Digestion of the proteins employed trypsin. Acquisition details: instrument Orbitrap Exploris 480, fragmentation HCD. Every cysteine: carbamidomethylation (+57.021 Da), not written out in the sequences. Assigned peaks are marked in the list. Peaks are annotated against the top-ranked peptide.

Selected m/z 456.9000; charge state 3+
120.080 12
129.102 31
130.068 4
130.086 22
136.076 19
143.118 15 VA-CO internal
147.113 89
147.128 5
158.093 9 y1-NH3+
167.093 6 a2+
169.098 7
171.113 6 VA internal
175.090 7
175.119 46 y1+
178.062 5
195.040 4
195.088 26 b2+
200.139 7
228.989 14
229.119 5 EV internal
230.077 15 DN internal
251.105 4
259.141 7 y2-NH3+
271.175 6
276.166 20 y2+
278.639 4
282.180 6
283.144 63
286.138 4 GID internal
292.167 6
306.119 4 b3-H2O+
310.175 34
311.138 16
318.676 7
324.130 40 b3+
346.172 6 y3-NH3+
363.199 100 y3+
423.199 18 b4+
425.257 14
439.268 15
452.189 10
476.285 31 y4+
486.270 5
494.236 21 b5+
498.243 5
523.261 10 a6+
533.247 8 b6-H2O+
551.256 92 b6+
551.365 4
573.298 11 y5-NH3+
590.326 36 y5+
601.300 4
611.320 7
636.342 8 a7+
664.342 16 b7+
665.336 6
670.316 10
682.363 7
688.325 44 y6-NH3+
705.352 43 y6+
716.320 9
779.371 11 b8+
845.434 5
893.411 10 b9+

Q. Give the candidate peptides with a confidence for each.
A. GHEVAGIDNLSTR [very high, 99%]